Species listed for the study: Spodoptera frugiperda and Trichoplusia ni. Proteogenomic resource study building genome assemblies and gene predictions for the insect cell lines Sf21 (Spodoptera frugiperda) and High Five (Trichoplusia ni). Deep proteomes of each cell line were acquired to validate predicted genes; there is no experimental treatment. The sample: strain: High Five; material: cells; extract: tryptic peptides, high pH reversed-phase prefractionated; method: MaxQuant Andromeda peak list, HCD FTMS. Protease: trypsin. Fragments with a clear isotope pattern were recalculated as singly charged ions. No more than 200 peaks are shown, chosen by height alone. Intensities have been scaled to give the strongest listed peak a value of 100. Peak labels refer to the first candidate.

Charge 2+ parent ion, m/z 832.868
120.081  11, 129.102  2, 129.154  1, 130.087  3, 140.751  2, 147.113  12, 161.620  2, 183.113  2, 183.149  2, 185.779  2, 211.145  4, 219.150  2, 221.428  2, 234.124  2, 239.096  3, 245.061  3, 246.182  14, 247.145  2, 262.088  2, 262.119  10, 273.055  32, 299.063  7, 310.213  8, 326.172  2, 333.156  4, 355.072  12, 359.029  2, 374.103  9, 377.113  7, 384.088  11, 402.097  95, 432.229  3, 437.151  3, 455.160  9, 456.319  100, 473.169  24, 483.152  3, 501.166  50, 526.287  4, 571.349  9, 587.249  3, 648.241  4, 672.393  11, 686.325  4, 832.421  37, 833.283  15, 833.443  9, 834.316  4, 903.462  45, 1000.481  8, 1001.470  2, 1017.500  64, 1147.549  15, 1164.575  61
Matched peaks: 147.113: y1 +K | 246.182: y2 +V | 456.319: y4 +PL | 571.349: y5 +D | 672.393: y6 +T | 903.462: y8 +AC[+57.0215] | 1017.500: y9 +N | 1164.575: y10 +F | 273.055: b2 +C[+39.9949]E | 402.097: b3 +E | 501.166: b4 +V | 648.241: b5 +F | 129.102: y1-18 | 130.087: y1-17 | 1000.481: y9-17 | 1147.549: y10-17 | 384.088: b3-18 | 483.152: b4-18 | 245.061: a2 | 374.103: a3 | 473.169: a4 | 183.149: internal-PL-28 | 211.145: internal-PL | 219.150: internal-VF-28 | 234.124: internal-FN-28 | 247.145: internal-VF | 262.088: internal-C[+57.0215]T | 262.119: internal-FN | 310.213: internal-PLV | 326.172: internal-DPL | 333.156: internal-FNA | 377.113: internal-C[+57.0215]TD | 120.081: immonium F
Candidate sequences:
* C[+39.9949]EEVFNAC[+57.0215]TDPLVK - likely
Measured neutral mass: 1663.721 Da